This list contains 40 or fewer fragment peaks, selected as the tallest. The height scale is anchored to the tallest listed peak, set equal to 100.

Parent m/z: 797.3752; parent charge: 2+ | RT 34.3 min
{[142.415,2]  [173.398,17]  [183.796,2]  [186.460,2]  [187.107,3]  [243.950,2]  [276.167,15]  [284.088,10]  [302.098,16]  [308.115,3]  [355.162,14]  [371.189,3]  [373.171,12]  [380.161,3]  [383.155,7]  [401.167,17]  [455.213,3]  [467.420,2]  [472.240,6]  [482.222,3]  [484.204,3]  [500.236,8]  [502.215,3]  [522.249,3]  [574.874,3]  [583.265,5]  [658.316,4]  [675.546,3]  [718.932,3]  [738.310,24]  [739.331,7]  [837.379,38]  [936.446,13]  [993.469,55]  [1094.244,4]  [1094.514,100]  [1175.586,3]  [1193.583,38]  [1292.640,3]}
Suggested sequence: EGDVVTGVVSQ(+0.98)MDTR (90%)
Chemical formula: C64H108N18O27S | From protein: Transcription termination/antitermination protein NusA (nusA, A0A0D8FWS4) | Residues: 115-129 | Order taken from the database: E1-D3, S10-D13, T14-R15
Matched peaks: internal VS at 187.107, y2 at 276.167, b3-H2O at 284.088, b3 at 302.098, a4 at 373.171, b4-H2O at 383.155, b4 at 401.167, a5 at 472.240, b5-H2O at 482.222, b5 at 500.236, y6 at 738.310, y7 at 837.379, y8 at 936.446, y9 at 993.469, y10 at 1094.514, y11 at 1193.583

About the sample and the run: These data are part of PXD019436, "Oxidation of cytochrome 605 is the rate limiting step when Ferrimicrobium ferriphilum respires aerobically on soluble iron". The sample material stems from Ferrimicrobium acidiphilum DSM 19497. The sample: run type: fraction series; strain: DSM 19497; material: cells; fraction: basic reverse phase fraction 04. Protein cleavage by trypsin. Instrument: Orbitrap Fusion (fragmentation by HCD).